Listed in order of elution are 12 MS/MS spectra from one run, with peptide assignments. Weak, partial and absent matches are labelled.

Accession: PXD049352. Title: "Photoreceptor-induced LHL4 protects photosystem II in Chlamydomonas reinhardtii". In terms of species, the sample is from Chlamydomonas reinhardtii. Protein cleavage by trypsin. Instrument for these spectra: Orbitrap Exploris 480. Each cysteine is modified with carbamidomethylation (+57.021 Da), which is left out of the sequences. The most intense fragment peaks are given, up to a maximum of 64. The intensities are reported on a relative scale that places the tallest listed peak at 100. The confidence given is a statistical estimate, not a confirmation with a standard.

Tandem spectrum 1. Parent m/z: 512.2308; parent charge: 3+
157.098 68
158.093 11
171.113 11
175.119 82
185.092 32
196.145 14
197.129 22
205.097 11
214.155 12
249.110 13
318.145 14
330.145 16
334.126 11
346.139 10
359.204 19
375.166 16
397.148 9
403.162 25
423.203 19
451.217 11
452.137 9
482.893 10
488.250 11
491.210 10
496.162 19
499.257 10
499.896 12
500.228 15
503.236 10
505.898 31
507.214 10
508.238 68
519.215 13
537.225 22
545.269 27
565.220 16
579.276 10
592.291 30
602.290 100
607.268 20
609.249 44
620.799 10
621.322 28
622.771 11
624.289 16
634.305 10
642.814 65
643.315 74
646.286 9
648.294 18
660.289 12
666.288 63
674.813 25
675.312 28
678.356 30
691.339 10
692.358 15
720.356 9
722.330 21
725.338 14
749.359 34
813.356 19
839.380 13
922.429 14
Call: SPTGEIIFGGETM[Oxidation]R and an aluminium ion in place of three protons (+23.958 Da), position not fixed by the fragments, 90%
Fragment annotation:
157.098 68 a2
158.093 11 y1-NH3
171.113 11 unassigned
175.119 82 y1
185.092 32 b2
196.145 14 unassigned
197.129 22 unassigned
205.097 11 unassigned
214.155 12 unassigned
249.110 13 unassigned
318.145 14 unassigned
330.145 16 unassigned
334.126 11 unassigned
346.139 10 unassigned
359.204 19 y3-CH4SO
375.166 16 unassigned
397.148 9 unassigned
403.162 25 unassigned
423.203 19 y3
451.217 11 unassigned
452.137 9 unassigned
482.893 10 unassigned
488.250 11 y4-CH4SO
491.210 10 unassigned
496.162 19 b5
499.257 10 unassigned
499.896 12 unassigned
500.228 15 unassigned
503.236 10 unassigned
505.898 31 unassigned
507.214 10 unassigned
508.238 68 unassigned
519.215 13 unassigned
537.225 22 unassigned
545.269 27 y5-CH4SO
565.220 16 unassigned
579.276 10 unassigned
592.291 30 unassigned
602.290 100 y6-CH4SO
607.268 20 unassigned
609.249 44 b6
620.799 10 unassigned
621.322 28 unassigned
622.771 11 unassigned
624.289 16 unassigned
634.305 10 unassigned
642.814 65 unassigned
643.315 74 unassigned
646.286 9 unassigned
648.294 18 unassigned
660.289 12 unassigned
666.288 63 y6
674.813 25 unassigned
675.312 28 unassigned
678.356 30 unassigned
691.339 10 unassigned
692.358 15 unassigned
720.356 9 unassigned
722.330 21 b7
725.338 14 unassigned
749.359 34 y7-CH4SO
813.356 19 y7
839.380 13 unassigned
922.429 14 unassigned

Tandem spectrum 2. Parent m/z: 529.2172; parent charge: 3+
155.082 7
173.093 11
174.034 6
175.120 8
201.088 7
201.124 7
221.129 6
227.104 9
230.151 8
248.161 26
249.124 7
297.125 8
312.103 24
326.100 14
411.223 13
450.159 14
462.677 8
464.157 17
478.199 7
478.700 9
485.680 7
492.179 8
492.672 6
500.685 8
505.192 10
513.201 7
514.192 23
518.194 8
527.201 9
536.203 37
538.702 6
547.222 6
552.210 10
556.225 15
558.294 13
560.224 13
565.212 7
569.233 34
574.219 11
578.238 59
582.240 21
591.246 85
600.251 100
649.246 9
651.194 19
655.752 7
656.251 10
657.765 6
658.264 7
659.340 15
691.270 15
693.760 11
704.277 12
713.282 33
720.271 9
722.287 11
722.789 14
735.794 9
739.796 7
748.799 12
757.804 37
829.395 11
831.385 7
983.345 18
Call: AAEDPEFETFYTK, carrying a calcium ion in place of two protons (+37.947 Da) at an undetermined site, 90%
Fragment annotation:
155.082 7 unassigned
173.093 11 unassigned
174.034 6 unassigned
175.120 8 unassigned
201.088 7 unassigned
201.124 7 unassigned
221.129 6 unassigned
227.104 9 unassigned
230.151 8 y2-H2O
248.161 26 y2
249.124 7 unassigned
297.125 8 unassigned
312.103 24 unassigned
326.100 14 unassigned
411.223 13 y3
450.159 14 unassigned
462.677 8 unassigned
464.157 17 unassigned
478.199 7 unassigned
478.700 9 unassigned
485.680 7 unassigned
492.179 8 unassigned
492.672 6 unassigned
500.685 8 unassigned
505.192 10 unassigned
513.201 7 unassigned
514.192 23 unassigned
518.194 8 unassigned
527.201 9 unassigned
536.203 37 unassigned
538.702 6 unassigned
547.222 6 unassigned
552.210 10 unassigned
556.225 15 unassigned
558.294 13 y4
560.224 13 unassigned
565.212 7 unassigned
569.233 34 unassigned
574.219 11 unassigned
578.238 59 unassigned
582.240 21 unassigned
591.246 85 y9-H2O++
600.251 100 y9++
649.246 9 y10-NH3++
651.194 19 b6
655.752 7 unassigned
656.251 10 unassigned
657.765 6 y10++
658.264 7 y10++ isotope
659.340 15 y5
691.270 15 unassigned
693.760 11 unassigned
704.277 12 unassigned
713.282 33 y11-H2O++
720.271 9 unassigned
722.287 11 y11++
722.789 14 y11++ isotope
735.794 9 unassigned
739.796 7 unassigned
748.799 12 y12-H2O++
757.804 37 y12++
829.395 11 unassigned
831.385 7 unassigned
983.345 18 unassigned

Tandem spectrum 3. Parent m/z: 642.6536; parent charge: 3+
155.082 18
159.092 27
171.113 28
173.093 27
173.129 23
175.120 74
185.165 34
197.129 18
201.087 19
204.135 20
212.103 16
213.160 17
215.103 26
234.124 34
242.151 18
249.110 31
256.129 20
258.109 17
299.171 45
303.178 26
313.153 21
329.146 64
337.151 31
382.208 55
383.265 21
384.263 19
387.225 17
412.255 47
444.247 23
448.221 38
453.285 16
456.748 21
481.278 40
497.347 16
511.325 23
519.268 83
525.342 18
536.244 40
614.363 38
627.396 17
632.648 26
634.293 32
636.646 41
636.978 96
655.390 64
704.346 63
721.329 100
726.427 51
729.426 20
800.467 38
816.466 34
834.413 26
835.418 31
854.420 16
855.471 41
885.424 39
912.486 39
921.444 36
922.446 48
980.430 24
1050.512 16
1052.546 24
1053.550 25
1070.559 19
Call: no peptide assigned

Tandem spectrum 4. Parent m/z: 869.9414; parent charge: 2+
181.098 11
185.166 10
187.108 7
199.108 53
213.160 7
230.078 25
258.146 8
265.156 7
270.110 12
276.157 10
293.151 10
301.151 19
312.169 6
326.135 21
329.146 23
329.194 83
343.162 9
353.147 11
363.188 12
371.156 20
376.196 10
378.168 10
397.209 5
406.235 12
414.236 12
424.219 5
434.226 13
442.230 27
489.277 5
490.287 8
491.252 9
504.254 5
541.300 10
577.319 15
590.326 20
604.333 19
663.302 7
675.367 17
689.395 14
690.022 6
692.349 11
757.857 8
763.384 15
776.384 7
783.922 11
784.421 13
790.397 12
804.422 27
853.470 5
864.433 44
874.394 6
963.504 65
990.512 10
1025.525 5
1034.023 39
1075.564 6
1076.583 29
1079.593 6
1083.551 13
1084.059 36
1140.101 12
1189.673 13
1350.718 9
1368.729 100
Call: no reliable match

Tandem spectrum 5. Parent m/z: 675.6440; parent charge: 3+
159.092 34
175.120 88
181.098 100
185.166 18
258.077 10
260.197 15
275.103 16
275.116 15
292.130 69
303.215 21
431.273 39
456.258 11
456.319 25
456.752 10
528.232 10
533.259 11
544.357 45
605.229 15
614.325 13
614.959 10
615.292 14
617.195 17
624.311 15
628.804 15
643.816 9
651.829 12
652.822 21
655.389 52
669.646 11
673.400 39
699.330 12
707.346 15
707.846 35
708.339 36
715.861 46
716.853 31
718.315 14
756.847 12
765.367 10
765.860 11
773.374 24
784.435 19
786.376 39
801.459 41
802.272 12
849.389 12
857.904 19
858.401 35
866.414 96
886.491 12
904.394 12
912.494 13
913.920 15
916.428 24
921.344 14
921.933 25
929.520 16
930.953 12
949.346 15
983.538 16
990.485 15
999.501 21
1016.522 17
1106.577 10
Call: YQWDQGFFQQEIQKR + an aluminium ion in place of three protons (+23.958 Da) (site open), 90%
Fragment annotation:
159.092 34 imm(W)
175.120 88 y1
181.098 100 unassigned
185.166 18 unassigned
258.077 10 unassigned
260.197 15 unassigned
275.103 16 b2-NH3
275.116 15 unassigned
292.130 69 b2
303.215 21 y2
431.273 39 y3
456.258 11 y7-H2O++
456.319 25 unassigned
456.752 10 y7-NH3++
528.232 10 unassigned
533.259 11 unassigned
544.357 45 y4
605.229 15 unassigned
614.325 13 unassigned
614.959 10 unassigned
615.292 14 unassigned
617.195 17 b4
624.311 15 unassigned
628.804 15 unassigned
643.816 9 unassigned
651.829 12 unassigned
652.822 21 unassigned
655.389 52 y5-H2O
669.646 11 p-H2O+++
673.400 39 y5
699.330 12 unassigned
707.346 15 unassigned
707.846 35 unassigned
708.339 36 unassigned
715.861 46 unassigned
716.853 31 unassigned
718.315 14 unassigned
756.847 12 unassigned
765.367 10 unassigned
765.860 11 unassigned
773.374 24 unassigned
784.435 19 y6-NH3
786.376 39 unassigned
801.459 41 y6
802.272 12 b6
849.389 12 unassigned
857.904 19 unassigned
858.401 35 y13-H2O++
866.414 96 unassigned
886.491 12 unassigned
904.394 12 unassigned
912.494 13 y7-NH3
913.920 15 unassigned
916.428 24 unassigned
921.344 14 a7
921.933 25 unassigned
929.520 16 y7
930.953 12 unassigned
949.346 15 b7
983.538 16 unassigned
990.485 15 unassigned
999.501 21 unassigned
1016.522 17 unassigned
1106.577 10 unassigned

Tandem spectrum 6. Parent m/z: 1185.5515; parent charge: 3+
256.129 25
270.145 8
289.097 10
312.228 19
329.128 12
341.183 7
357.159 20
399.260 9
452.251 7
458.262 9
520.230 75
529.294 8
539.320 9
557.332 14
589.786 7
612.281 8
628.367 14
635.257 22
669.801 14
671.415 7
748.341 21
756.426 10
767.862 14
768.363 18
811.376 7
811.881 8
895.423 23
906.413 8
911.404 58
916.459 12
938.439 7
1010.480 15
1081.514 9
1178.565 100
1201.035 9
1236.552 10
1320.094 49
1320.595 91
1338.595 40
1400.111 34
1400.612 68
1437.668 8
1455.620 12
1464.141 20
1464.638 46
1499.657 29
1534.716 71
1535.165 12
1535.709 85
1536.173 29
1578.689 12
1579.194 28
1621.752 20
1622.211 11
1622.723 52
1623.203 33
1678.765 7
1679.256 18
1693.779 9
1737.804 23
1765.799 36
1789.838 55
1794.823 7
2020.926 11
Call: unidentified

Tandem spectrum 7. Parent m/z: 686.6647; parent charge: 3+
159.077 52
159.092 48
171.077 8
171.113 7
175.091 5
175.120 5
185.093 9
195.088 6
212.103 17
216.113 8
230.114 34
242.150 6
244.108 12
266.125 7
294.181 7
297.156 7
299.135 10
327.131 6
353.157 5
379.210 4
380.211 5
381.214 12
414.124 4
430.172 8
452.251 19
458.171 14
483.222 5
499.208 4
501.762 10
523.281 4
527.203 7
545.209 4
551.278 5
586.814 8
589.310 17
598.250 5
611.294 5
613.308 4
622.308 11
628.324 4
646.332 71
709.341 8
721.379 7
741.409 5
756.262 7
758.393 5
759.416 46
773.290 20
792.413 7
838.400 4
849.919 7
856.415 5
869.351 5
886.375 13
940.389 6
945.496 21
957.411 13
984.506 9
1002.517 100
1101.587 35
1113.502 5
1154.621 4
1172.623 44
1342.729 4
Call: TGAMNSGD[Dehydrated]GIAVGWLGHASFK, 55%; or TGAMNS[Dehydrated]GDGIAVGWLGHASFK, 30%
Fragment annotation for the first candidate:
159.077 52 b2
159.092 48 imm(W)
171.077 8 unassigned
171.113 7 internal-GI
175.091 5 unassigned
175.120 5 unassigned
185.093 9 unassigned
195.088 6 internal-GH
212.103 17 b3-H2O
216.113 8 internal-GW-CO
230.114 34 b3
242.150 6 internal-GIA
244.108 12 internal-GW
266.125 7 internal-GHA
294.181 7 y2
297.156 7 unassigned
299.135 10 unassigned
327.131 6 unassigned
353.157 5 internal-GHAS
379.210 4 internal-LGHA
380.211 5 y7++
381.214 12 y3
414.124 4 unassigned
430.172 8 unassigned
452.251 19 y4
458.171 14 b5-NH3
483.222 5 unassigned
499.208 4 unassigned
501.762 10 y9++
523.281 4 unassigned
527.203 7 unassigned
545.209 4 unassigned
551.278 5 unassigned
586.814 8 y11++
589.310 17 y5
598.250 5 unassigned
611.294 5 unassigned
613.308 4 unassigned
622.308 11 unassigned
628.324 4 y6-H2O
646.332 71 y6
709.341 8 unassigned
721.379 7 unassigned
741.409 5 y7-H2O
756.262 7 b9-NH3
758.393 5 unassigned
759.416 46 y7
773.290 20 b9
792.413 7 unassigned
838.400 4 unassigned
849.919 7 unassigned
856.415 5 unassigned
869.351 5 b10-NH3
886.375 13 b10
940.389 6 b11-NH3
945.496 21 y8
957.411 13 b11
984.506 9 y9-H2O
1002.517 100 y9
1101.587 35 y10
1113.502 5 b13
1154.621 4 y11-H2O
1172.623 44 y11
1342.729 4 y13

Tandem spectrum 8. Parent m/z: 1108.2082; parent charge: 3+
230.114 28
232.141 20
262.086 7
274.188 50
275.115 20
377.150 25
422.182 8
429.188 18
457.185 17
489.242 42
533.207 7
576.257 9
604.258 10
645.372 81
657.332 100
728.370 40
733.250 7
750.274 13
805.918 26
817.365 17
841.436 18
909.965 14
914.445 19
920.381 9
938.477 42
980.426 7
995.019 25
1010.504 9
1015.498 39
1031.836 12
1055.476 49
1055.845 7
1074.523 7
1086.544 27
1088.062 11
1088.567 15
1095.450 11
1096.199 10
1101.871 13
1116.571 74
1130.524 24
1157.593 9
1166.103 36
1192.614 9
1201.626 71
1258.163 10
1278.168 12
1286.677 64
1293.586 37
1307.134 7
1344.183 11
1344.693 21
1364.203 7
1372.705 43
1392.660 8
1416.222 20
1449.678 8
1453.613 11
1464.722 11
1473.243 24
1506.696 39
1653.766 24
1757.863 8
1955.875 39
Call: TGAM[Oxidation]NSGDGIAVGWLGHASFKDQEGRELFVR isolated at M+1, 99%
Fragment annotation:
230.114 28 b3
232.141 20 unassigned
262.086 7 internal-M[Oxidation]N
274.188 50 y2
275.115 20 unassigned
377.150 25 b4
422.182 8 unassigned
429.188 18 unassigned
457.185 17 unassigned
489.242 42 unassigned
533.207 7 unassigned
576.257 9 unassigned
604.258 10 unassigned
645.372 81 y5-H2O
657.332 100 unassigned
728.370 40 unassigned
733.250 7 b8-NH3
750.274 13 b8
805.918 26 y13++
817.365 17 unassigned
841.436 18 y14++
909.965 14 y15++
914.445 19 unassigned
920.381 9 b10
938.477 42 y16++
980.426 7 unassigned
995.019 25 y17++
1010.504 9 unassigned
1015.498 39 unassigned
1031.836 12 unassigned
1055.476 49 unassigned
1055.845 7 unassigned
1074.523 7 unassigned
1086.544 27 p-CH4SO+++
1088.062 11 y18++
1088.567 15 y18++ isotope
1095.450 11 unassigned
1096.199 10 unassigned
1101.871 13 p-H2O+++
1116.571 74 y19++
1130.524 24 unassigned
1157.593 9 y20-NH3++
1166.103 36 y20++
1192.614 9 y21-H2O++
1201.626 71 y21++
1258.163 10 y22++
1278.168 12 y23-NH3++
1286.677 64 y23++
1293.586 37 unassigned
1307.134 7 unassigned
1344.183 11 y24++
1344.693 21 y24++ isotope
1364.203 7 unassigned
1372.705 43 y25++
1392.660 8 unassigned
1416.222 20 y26++
1449.678 8 unassigned
1453.613 11 unassigned
1464.722 11 y27-NH3++
1473.243 24 y27++
1506.696 39 unassigned
1653.766 24 unassigned
1757.863 8 unassigned
1955.875 39 unassigned

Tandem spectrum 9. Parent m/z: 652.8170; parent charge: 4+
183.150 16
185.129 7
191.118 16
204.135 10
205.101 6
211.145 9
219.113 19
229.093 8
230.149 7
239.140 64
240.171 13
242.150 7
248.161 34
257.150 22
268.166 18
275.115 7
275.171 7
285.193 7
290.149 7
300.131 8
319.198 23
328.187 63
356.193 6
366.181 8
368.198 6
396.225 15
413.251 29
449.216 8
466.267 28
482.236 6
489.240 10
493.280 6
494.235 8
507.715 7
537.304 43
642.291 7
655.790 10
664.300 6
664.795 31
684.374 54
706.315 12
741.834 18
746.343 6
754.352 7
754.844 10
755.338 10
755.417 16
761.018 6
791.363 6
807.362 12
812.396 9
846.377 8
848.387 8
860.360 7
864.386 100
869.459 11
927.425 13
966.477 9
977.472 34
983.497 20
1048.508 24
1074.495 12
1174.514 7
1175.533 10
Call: GPIQNLDDHLSNPTVNNAFAFATK with an aluminium ion in place of three protons (+23.958 Da) (unlocalised), 90%
Fragment annotation:
183.150 16 unassigned
185.129 7 unassigned
191.118 16 unassigned
204.135 10 unassigned
205.101 6 unassigned
211.145 9 unassigned
219.113 19 unassigned
229.093 8 unassigned
230.149 7 y2-H2O
239.140 64 unassigned
240.171 13 a3
242.150 7 unassigned
248.161 34 y2
257.150 22 unassigned
268.166 18 b3
275.115 7 unassigned
275.171 7 unassigned
285.193 7 unassigned
290.149 7 internal-AFA
300.131 8 internal-NNA
319.198 23 y3
328.187 63 unassigned
356.193 6 internal-IQN
366.181 8 internal-DHL
368.198 6 unassigned
396.225 15 b4
413.251 29 unassigned
449.216 8 unassigned
466.267 28 y4
482.236 6 unassigned
489.240 10 unassigned
493.280 6 unassigned
494.235 8 unassigned
507.715 7 b9++
537.304 43 y5
642.291 7 unassigned
655.790 10 b12-H2O++
664.300 6 unassigned
664.795 31 b12++
684.374 54 y6
706.315 12 unassigned
741.834 18 unassigned
746.343 6 unassigned
754.352 7 unassigned
754.844 10 b14-H2O++
755.338 10 b14-NH3++
755.417 16 y7
761.018 6 unassigned
791.363 6 unassigned
807.362 12 unassigned
812.396 9 unassigned
846.377 8 unassigned
848.387 8 unassigned
860.360 7 unassigned
864.386 100 unassigned
869.459 11 y8
927.425 13 b17++
966.477 9 y9-NH3
977.472 34 unassigned
983.497 20 y9
1048.508 24 unassigned
1074.495 12 unassigned
1174.514 7 unassigned
1175.533 10 unassigned

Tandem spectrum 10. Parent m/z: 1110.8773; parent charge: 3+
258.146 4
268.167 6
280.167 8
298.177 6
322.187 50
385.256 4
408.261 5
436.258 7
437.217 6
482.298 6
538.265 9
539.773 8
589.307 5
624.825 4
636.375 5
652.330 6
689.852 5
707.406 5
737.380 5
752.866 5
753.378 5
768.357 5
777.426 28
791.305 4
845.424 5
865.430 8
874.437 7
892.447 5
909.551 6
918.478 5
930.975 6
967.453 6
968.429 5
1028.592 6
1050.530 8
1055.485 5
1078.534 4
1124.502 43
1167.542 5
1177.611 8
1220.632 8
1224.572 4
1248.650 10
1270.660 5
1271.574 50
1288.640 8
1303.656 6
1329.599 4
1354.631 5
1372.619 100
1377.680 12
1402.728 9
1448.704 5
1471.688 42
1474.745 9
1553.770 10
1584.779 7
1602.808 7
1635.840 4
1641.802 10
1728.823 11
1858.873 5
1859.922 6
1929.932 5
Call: GPAPLSLALAHCDVAESGLVTFS[Dehydrated]TWTETDFR, 85%; or something else, 15%
Fragment annotation:
258.146 4 internal-SGL
268.167 6 unassigned
280.167 8 internal-PLS-H2O
298.177 6 internal-PLS
322.187 50 y2
385.256 4 unassigned
408.261 5 a5
436.258 7 b5
437.217 6 y3
482.298 6 internal-PLSLA
538.265 9 y4
539.773 8 unassigned
589.307 5 unassigned
624.825 4 unassigned
636.375 5 b7
652.330 6 b13++
689.852 5 unassigned
707.406 5 b8
737.380 5 b15++
752.866 5 unassigned
753.378 5 unassigned
768.357 5 y6
777.426 28 unassigned
791.305 4 unassigned
845.424 5 b17++
865.430 8 unassigned
874.437 7 unassigned
892.447 5 unassigned
909.551 6 unassigned
918.478 5 unassigned
930.975 6 unassigned
967.453 6 unassigned
968.429 5 unassigned
1028.592 6 b11
1050.530 8 unassigned
1055.485 5 y8
1078.534 4 unassigned
1124.502 43 y9
1167.542 5 unassigned
1177.611 8 unassigned
1220.632 8 unassigned
1224.572 4 unassigned
1248.650 10 unassigned
1270.660 5 unassigned
1271.574 50 y10
1288.640 8 unassigned
1303.656 6 b13
1329.599 4 unassigned
1354.631 5 y11-H2O
1372.619 100 y11
1377.680 12 unassigned
1402.728 9 b14
1448.704 5 unassigned
1471.688 42 y12
1474.745 9 unassigned
1553.770 10 unassigned
1584.779 7 y13
1602.808 7 b16
1635.840 4 unassigned
1641.802 10 y14
1728.823 11 y15
1858.873 5 unassigned
1859.922 6 b19
1929.932 5 unassigned

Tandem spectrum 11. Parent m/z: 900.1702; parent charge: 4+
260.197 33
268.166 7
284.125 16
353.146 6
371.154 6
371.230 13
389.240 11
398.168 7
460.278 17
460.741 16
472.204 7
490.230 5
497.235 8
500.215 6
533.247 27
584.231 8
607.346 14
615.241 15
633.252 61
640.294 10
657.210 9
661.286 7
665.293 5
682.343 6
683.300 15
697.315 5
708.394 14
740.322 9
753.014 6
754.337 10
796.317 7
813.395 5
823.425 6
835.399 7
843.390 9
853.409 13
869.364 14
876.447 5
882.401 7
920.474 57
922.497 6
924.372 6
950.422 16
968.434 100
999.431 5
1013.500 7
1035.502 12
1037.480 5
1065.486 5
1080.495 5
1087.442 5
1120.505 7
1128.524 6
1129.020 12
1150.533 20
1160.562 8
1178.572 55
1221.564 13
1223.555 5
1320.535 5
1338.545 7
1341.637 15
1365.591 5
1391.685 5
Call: not identified

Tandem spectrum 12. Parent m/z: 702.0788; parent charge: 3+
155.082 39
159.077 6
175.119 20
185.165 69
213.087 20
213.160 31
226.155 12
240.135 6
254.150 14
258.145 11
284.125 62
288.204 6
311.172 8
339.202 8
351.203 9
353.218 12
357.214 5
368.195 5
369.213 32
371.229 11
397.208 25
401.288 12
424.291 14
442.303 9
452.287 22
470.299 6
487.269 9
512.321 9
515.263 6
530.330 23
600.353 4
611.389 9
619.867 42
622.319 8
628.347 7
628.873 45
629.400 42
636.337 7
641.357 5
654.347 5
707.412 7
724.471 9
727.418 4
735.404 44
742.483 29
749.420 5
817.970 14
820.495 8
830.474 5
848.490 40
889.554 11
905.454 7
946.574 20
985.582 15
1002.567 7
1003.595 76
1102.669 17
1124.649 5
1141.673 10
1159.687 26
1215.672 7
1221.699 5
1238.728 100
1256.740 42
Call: IVTGVPD[Dehydrated]AIPGVGGFIVELLR, 85%; or something else, 15%
Fragment annotation:
155.082 39 internal-PG
159.077 6 internal-TG
175.119 20 y1
185.165 69 a2
213.087 20 unassigned
213.160 31 b2
226.155 12 unassigned
240.135 6 internal-VTG-H2O
254.150 14 internal-GVP
258.145 11 internal-VTG
284.125 62 unassigned
288.204 6 y2
311.172 8 internal-PGVG
339.202 8 internal-AIPG
351.203 9 unassigned
353.218 12 b4-H2O
357.214 5 internal-VTGV
368.195 5 internal-PGVGG
369.213 32 unassigned
371.229 11 b4
397.208 25 unassigned
401.288 12 y3
424.291 14 unassigned
442.303 9 a5
452.287 22 b5-H2O
470.299 6 b5
487.269 9 unassigned
512.321 9 y4-H2O
515.263 6 internal-PGVGGF
530.330 23 y4
600.353 4 unassigned
611.389 9 y5-H2O
619.867 42 y12-H2O++
622.319 8 unassigned
628.347 7 unassigned
628.873 45 y12++
629.400 42 y5
636.337 7 unassigned
641.357 5 unassigned
654.347 5 unassigned
707.412 7 a8
724.471 9 y6-H2O
727.418 4 unassigned
735.404 44 b8
742.483 29 y6
749.420 5 unassigned
817.970 14 y16++
820.495 8 a9
830.474 5 b9-H2O
848.490 40 b9
889.554 11 y7
905.454 7 unassigned
946.574 20 y8
985.582 15 y9-H2O
1002.567 7 b11
1003.595 76 y9
1102.669 17 y10
1124.649 5 unassigned
1141.673 10 y11-H2O
1159.687 26 y11
1215.672 7 b14
1221.699 5 unassigned
1238.728 100 y12-H2O
1256.740 42 y12